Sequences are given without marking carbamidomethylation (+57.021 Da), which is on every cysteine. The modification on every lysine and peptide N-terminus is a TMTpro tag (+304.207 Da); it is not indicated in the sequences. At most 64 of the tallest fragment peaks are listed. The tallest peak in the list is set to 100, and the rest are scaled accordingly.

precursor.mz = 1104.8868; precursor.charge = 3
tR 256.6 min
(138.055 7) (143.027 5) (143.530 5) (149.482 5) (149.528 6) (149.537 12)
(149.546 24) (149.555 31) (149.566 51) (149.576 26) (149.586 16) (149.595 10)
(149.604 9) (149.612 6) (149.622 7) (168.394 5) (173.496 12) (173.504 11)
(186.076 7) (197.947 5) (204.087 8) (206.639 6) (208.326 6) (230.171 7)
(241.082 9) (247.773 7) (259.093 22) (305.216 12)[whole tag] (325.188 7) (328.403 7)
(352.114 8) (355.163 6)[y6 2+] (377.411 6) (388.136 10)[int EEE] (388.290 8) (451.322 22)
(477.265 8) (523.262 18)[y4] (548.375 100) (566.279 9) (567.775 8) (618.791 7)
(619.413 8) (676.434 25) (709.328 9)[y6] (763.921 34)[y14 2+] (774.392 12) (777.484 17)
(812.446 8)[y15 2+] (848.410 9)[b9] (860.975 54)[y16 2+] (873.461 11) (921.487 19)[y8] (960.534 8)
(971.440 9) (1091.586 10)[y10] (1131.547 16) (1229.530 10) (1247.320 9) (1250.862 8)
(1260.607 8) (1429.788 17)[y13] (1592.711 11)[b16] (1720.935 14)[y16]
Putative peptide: GGGGSGGGGTQGAEEEPPPPLQAVLVADSFNR
Est. probability: 0.90
Chemical formula: C135[13C]7H223N39[15N]2O50 | Monoisotopic mass: 3311.6343 Da | Share of listed intensity explained: 26% | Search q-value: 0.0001 | Protein: Translation initiation factor eIF2B subunit epsilon (Eif2b5, Q8CHW4) | Residues: 19-50 | Taxon: Mus musculus | Stretches of unproven order: G1-G9, T10-E16, P20-Q22, A23-V24, L25-V26, A27-D28, S29-R32

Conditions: Sample organism: Mus musculus. Proteins were subjected to digestion with trypsin. Which instrument and fragmentation? Orbitrap Fusion and HCD.